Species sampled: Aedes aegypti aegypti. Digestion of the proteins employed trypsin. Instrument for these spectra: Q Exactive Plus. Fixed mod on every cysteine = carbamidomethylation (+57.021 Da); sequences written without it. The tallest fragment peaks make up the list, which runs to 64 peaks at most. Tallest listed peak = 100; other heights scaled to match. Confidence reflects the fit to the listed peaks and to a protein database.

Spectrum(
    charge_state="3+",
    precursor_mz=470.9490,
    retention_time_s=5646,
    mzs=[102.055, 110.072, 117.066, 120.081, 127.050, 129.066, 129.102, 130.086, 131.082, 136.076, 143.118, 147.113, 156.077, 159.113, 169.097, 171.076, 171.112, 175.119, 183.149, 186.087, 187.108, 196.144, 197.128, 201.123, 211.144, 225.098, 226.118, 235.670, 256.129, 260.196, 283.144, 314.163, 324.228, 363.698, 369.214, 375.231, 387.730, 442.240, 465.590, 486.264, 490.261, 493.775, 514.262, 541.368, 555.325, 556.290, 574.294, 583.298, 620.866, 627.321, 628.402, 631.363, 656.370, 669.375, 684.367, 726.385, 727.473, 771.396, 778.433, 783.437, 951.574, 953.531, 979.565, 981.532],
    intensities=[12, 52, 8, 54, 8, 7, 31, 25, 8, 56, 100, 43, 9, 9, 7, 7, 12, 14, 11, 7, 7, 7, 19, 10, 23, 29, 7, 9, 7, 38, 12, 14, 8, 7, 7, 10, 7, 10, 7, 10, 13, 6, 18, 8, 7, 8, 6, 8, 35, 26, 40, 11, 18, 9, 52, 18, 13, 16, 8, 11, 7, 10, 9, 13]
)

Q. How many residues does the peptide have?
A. 13 residues in total.

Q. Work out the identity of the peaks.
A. a2 143.118, b6 684.367, y1 147.113, y6 628.402, y2 260.196, y11 2+ 620.866, y1-H2O 129.102, y1-NH3 130.086, a6 656.370, int DRLE 514.262, y7 727.473, Imm-E 102.055, b2 171.112, b7 783.437, b4 442.240, y4 2+ 235.670, y5 541.368, int PII 324.228, int SAPI 369.214, int SAP 256.129, b5 555.325

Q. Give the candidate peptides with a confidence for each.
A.
* GIDRLEVSAPIIK: 99%